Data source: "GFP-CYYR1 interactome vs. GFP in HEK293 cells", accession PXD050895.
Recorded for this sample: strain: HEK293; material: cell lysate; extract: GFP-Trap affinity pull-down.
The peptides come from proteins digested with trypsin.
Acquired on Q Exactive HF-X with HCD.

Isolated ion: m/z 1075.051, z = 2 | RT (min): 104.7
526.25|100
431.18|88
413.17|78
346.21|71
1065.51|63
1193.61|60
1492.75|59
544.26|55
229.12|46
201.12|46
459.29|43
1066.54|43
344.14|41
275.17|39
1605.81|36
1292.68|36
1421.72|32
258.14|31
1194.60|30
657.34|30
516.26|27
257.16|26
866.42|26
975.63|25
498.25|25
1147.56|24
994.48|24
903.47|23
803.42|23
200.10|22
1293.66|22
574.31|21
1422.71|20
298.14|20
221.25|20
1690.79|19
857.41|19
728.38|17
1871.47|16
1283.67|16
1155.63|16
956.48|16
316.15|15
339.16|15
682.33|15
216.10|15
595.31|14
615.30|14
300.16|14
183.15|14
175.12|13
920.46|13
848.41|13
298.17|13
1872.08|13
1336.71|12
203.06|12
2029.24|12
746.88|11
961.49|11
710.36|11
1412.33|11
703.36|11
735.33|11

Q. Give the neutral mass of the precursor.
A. 2148.087 Da, the result of (m/z minus 1.00728) times 2.

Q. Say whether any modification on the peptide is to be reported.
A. The answer is no.

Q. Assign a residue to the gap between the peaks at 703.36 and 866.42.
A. Delta = 163.06; match: tyrosine (Y) (residue mass 163.06).

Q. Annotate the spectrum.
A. 200.10 internal AQ; 201.12 a2; 203.06 internal DS; 229.12 b2; 257.16 y2-18; 258.14 y2-17; 275.17 y2; 316.15 a3; 344.14 b3; 346.21 y3; 413.17 b4-18; 431.18 b4; 459.29 y4; 516.26 a5; 526.25 b5-18; 544.26 b5; 574.31 y5; 657.34 b6; 703.36 y6; 710.36 b7-18; 728.38 b7; 746.88 y13^2; 803.42 y14^2; 848.41 y7-18; 857.41 b8; 866.42 y7; 903.47 y16^2; 956.48 b9; 994.48 y8; 1065.51 y9; 1066.54 precursor-17^2; 1155.63 b11; 1193.61 y10; 1283.67 b12; 1292.68 y11; 1421.72 y12; 1492.75 y13; 1605.81 y14; 1690.79 b15

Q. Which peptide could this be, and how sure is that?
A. DLDSIIAEVKAQYEDIAQK
Chance of being right: 99%

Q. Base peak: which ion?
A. The peak at m/z 526.25 comes from b5-18, that is, the first 5 residues (DLDSI), charge 1+ after loss of water.

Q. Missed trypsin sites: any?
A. 1 (after K10).